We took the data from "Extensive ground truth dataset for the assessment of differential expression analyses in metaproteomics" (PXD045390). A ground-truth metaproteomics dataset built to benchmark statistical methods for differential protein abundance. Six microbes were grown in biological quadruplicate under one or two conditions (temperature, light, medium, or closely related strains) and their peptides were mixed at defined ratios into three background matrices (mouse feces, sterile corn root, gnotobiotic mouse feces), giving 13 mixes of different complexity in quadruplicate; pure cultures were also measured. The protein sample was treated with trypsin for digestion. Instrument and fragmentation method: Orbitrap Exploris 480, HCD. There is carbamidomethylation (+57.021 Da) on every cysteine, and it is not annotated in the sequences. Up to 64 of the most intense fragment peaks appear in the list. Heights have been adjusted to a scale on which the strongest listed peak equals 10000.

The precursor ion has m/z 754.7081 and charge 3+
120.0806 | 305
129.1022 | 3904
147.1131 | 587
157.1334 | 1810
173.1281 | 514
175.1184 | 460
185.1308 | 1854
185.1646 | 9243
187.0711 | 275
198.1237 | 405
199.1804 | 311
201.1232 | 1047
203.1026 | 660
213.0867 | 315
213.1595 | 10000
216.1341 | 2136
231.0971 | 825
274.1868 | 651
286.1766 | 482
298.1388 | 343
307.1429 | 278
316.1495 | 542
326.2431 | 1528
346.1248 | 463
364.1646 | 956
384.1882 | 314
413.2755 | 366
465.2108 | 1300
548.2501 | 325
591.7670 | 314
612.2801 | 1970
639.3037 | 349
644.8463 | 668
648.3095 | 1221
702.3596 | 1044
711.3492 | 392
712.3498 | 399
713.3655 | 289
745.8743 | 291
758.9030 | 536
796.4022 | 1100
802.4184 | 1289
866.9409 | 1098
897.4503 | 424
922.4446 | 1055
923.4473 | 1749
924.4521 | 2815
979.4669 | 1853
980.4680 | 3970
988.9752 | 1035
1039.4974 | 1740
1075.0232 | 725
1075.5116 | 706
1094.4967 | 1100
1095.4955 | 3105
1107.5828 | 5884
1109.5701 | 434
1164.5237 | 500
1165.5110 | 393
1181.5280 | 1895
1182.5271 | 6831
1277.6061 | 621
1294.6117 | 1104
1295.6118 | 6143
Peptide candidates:
  LATEDESIDTTDEIGRLEVR (confidence 0.99)
Molecular formula: C93H156N26O39
Precursor error: +0.1 ppm
Bond coverage: 11 of 19
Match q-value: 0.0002
Order taken from the database: T10-E18
Fragment ions:
- y17-NH3++, 980.4680
- y16++, 924.4521
- b2+, 185.1308
- a2+, 157.1334
- y18++, 1039.4974
- y14++, 802.4184
- y15++, 866.9409
- y12++, 702.3596
- y17++, 988.9752
- y19++, 1075.0232
- y11++, 644.8463
- y2+, 274.1868
- SID internal, 316.1495
- y13++, 758.9030
- b3+, 286.1766
- TED internal, 346.1248
- y1+, 175.1184
- SID-H2O internal, 298.1388
Probably mixed in: VILSDGPNVFTGCK, charge 2, m/z 753.88; its peaks: y1+ 147.1131, b2+ 213.1595, y2+ 307.1429, b3+ 326.2431, y3+ 364.1646, b4+ 413.2755, y4+ 465.2108, y5+ 612.2801, y6+ 711.3492, y8+ 922.4446, y9+ 979.4669, y10+ 1094.4967, y11+ 1181.5280, y12+ 1294.6117